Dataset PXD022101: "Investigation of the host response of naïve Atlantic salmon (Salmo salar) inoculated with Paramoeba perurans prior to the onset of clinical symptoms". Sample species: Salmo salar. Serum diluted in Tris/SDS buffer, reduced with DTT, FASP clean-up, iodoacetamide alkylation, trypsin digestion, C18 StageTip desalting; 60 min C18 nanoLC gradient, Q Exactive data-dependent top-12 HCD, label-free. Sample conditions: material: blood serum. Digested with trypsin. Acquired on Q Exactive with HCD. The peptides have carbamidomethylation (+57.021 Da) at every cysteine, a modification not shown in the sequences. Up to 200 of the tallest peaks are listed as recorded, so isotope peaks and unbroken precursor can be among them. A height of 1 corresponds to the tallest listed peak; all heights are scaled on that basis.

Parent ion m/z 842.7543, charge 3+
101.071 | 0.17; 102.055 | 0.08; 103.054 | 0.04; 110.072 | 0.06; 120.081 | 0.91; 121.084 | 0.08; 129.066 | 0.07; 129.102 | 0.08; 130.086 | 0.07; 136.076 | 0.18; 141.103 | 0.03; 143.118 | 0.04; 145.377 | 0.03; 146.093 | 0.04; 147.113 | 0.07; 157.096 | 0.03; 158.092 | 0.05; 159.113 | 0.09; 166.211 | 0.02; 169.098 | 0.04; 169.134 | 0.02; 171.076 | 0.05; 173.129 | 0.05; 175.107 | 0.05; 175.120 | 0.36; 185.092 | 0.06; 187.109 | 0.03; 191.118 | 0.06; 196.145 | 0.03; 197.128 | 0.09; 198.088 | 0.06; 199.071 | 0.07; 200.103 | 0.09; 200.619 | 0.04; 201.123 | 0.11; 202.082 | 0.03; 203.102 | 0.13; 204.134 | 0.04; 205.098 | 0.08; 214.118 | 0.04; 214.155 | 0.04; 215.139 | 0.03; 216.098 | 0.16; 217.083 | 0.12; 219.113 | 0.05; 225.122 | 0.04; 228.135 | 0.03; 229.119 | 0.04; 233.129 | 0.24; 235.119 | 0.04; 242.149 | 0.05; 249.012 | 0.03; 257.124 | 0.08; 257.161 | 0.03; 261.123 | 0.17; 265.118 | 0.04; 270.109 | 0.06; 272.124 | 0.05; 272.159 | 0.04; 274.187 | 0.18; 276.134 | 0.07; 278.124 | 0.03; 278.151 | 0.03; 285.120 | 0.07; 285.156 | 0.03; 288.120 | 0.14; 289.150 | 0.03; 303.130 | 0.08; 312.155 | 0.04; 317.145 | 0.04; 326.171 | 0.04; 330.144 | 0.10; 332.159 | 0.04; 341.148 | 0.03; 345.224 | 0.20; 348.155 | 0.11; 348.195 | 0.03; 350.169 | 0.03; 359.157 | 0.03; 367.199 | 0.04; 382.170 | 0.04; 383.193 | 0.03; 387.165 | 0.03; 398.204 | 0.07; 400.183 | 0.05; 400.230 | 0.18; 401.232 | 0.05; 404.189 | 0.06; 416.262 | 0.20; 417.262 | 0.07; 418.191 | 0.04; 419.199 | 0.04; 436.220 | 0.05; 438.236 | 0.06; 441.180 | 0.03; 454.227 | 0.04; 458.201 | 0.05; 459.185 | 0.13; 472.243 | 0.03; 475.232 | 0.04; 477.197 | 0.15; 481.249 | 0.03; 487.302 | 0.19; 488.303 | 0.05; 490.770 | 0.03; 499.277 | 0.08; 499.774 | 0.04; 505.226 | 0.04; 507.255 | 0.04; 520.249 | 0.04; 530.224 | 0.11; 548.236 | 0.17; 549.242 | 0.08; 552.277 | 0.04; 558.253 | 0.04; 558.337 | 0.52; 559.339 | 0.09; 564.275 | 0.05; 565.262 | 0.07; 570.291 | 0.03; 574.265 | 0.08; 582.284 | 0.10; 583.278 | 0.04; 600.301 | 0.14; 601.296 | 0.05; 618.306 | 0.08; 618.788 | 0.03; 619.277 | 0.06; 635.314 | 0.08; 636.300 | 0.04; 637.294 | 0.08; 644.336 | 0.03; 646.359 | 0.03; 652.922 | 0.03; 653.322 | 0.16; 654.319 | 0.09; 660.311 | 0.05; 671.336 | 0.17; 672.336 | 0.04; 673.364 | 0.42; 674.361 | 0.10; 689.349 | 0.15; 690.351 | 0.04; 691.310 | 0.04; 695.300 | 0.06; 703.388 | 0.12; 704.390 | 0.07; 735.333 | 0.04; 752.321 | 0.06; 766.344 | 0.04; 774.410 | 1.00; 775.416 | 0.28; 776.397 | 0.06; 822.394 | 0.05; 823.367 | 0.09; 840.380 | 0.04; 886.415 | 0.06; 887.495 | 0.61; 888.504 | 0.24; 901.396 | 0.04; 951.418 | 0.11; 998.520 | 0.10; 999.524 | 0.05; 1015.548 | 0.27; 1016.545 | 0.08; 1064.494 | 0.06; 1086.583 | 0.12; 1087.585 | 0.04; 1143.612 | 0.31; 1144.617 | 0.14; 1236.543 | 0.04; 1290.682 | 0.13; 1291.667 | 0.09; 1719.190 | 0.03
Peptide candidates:
1. TTSQSLAPYSEAFGAQLTDAAAAVR [0.99]
PTMs: none | Elemental formula: C109H172N30O39 | Error: +0.5 ppm | Bonds covered: 18 of 24 | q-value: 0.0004 | Source protein: Apolipoprotein A-I (APOA1, B5XBH3) | Neutral mass: 2525.241 Da | Termini: one end was not made by the enzyme | Order taken from the database: S3-Q4, P8-A12
Peaks accounted for: [(101.071, "immonium Q"), (102.055, "immonium E"), (120.081, "immonium F"), (121.084, "immonium F iso1"), (129.066, "internal GA"), (136.076, "immonium Y"), (141.103, "internal AP-CO"), (158.092, "y1-NH3"), (169.098, "internal AP"), (173.129, "internal SL-CO"), (175.107, "a2"), (175.120, "y1"), (185.092, "b2-H2O"), (191.118, "internal AF-CO"), (197.128, "internal LT-H2O"), (198.088, "internal SQ-H2O"), (199.071, "internal SE-H2O"), (200.103, "internal AQ"), (201.123, "internal SL"), (203.102, "b2"), (205.098, "internal FG"), (214.118, "internal AAA"), (214.155, "internal QL-CO"), (215.139, "internal LT"), (216.098, "internal SQ"), (217.083, "internal SE"), (219.113, "internal AF"), (233.129, "internal PY-CO"), (242.149, "internal QL"), (257.124, "internal GAQ"), (257.161, "y2-NH3"), (261.123, "internal PY"), (270.109, "internal SEA-H2O"), (272.124, "b3-H2O"), (272.159, "internal SLA"), (274.187, "y2"), (276.134, "internal AFG"), (285.120, "internal SQS-H2O"), (285.156, "internal AAAA"), (288.120, "internal SEA"), (303.130, "internal SQS"), (317.145, "internal TSQ"), (330.144, "internal PYS-H2O"), (332.159, "internal APY"), (345.224, "y3"), (348.155, "internal PYS"), (359.157, "internal TDAA"), (400.183, "b4-H2O"), (416.262, "y4"), (417.262, "y4 iso1"), (418.191, "b4"), (477.197, "internal PYSE"), (487.302, "y5"), (488.303, "y5 iso1"), (499.277, "y10-H2O(2+)"), (499.774, "y10-H2O(2+) iso1"), (505.226, "b5"), (548.236, "internal PYSEA"), (549.242, "internal PYSEA iso1"), (558.337, "y6"), (559.339, "y6 iso1"), (600.301, "b6-H2O"), (618.306, "b6"), (671.336, "b7-H2O"), (672.336, "b7-H2O iso1"), (673.364, "y7"), (674.361, "y7 iso1"), (689.349, "b7"), (690.351, "b7 iso1"), (695.300, "internal PYSEAF"), (774.410, "y8"), (775.416, "y8 iso1"), (887.495, "y9"), (888.504, "y9 iso1"), (998.520, "y10-NH3"), (999.524, "y10-NH3 iso1"), (1015.548, "y10"), (1016.545, "y10 iso1"), (1086.583, "y11"), (1087.585, "y11 iso1"), (1143.612, "y12"), (1144.617, "y12 iso1"), (1290.682, "y13")]